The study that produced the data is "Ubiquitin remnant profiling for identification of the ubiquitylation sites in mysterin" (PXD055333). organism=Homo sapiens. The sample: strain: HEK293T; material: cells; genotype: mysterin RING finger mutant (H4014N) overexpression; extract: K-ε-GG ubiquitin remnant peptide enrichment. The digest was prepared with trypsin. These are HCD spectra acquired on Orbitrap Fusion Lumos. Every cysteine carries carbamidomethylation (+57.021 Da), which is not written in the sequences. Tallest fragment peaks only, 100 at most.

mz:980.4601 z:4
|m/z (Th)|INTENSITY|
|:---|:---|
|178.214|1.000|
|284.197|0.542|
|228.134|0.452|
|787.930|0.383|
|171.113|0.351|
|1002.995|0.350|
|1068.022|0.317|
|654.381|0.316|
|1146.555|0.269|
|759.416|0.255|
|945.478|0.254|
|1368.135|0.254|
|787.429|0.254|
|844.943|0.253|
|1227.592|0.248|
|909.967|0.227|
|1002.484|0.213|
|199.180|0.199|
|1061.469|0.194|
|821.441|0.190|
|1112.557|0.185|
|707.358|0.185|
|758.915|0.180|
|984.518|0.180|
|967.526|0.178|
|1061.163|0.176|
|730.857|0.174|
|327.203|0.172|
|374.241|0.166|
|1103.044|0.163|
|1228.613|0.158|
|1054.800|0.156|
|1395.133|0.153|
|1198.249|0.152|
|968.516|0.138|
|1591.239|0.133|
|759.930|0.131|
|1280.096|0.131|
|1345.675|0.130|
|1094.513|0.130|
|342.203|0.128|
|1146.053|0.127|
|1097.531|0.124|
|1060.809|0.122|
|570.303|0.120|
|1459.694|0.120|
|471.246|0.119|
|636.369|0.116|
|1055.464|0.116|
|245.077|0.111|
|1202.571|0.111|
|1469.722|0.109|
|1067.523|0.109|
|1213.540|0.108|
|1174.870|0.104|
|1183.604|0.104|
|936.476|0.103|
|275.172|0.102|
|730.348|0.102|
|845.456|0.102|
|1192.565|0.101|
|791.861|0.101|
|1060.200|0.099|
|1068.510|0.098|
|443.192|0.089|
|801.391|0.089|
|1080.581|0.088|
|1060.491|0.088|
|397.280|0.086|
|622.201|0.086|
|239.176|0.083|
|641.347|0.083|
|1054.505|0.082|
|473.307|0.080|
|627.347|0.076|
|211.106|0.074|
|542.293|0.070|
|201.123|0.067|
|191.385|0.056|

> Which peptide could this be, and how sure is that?
- AVLIDEVCTMNDGPHSALYTMMK[+114.0429]DQYANYVVQK | 99%

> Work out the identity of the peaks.
171.113: b2
275.172: y2
284.197: b3
327.203: internal VVQ
342.203: internal LID
374.241: y3
397.280: b4
471.246: internal LIDE
473.307: y4
636.369: y5
641.347: b6
821.441: y7
984.518: y8
1060.491: y26+++
1094.513: b20++
1112.557: y9
1174.870: y29+++
1202.571: y19++
1227.592: y10
1395.133: b24-H2O++
1459.694: y24++
1469.722: y11

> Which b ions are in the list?
b2, b3, b4, b6 and b20.